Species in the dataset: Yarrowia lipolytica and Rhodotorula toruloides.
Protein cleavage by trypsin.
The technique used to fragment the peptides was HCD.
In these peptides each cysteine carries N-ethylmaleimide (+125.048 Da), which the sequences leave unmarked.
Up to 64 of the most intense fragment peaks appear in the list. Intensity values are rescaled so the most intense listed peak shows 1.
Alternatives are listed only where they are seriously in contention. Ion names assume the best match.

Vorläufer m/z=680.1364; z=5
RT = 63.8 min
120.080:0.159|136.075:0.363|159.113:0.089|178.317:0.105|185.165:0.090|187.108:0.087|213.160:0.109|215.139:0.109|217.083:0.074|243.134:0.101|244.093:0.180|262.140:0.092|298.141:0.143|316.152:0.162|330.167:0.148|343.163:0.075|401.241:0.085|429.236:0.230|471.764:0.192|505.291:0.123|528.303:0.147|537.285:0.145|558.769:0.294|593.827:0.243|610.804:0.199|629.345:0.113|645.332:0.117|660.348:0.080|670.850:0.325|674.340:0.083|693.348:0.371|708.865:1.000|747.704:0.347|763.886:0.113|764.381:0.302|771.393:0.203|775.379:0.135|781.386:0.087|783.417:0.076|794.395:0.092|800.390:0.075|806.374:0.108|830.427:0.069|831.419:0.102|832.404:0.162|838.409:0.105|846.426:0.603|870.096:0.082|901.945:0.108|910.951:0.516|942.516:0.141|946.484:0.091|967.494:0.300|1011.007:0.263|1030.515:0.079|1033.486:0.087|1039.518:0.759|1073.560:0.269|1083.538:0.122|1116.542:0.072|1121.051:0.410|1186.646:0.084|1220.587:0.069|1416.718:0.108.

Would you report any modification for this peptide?
Negative.

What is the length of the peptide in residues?
It contains 29 residues.

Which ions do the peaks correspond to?
783.417 -> y6; 946.484 -> y7 +Y; 1083.538 -> y8 +H; 1220.587 -> y9 +H; 610.804 -> y9^2+; 1416.718 -> y11 +PV; 708.865 -> y11^2+; 846.426 -> y13^2+ +FQ; 910.951 -> y14^2+ +E; 967.494 -> y15^2+ +L; 645.332 -> y15^3+; 1011.007 -> y16^2+ +S; 674.340 -> y16^3+; 1039.518 -> y17^2+ +G; 693.348 -> y17^3+; 1121.051 -> y18^2+ +Y; 747.704 -> y18^3+; 781.386 -> y19^3+ +T; 800.390 -> y20^3+ +G; 838.409 -> y21^3+ +N; 187.108 -> b2 +VS; 316.152 -> b3 +E; 429.236 -> b4 +L; 528.303 -> b5 +V; 771.393 -> b7 +DQ; 763.886 -> y12-H2O^2+; 764.381 -> y12-NH3^2+; 901.945 -> y14-H2O^2+; 1030.515 -> y17-H2O^2+; 298.141 -> b3-H2O; 159.113 -> a2; 401.241 -> a4; 185.165 -> int LV-CO; 213.160 -> int LV; 215.139 -> int TI; 217.083 -> int SE; 243.134 -> int EL; 244.093 -> int DQ; 330.167 -> int SEL; 343.163 -> int VDQ; 120.080 -> imm F; 136.075 -> imm Y

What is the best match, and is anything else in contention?
VSELVDQINGTYGSLEFQPVHHYHQTIER
Confidence: confident

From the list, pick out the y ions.
y6, y7, y8, y9, y11, y13, y14, y15, y16, y17, y18, y19, y20 and y21.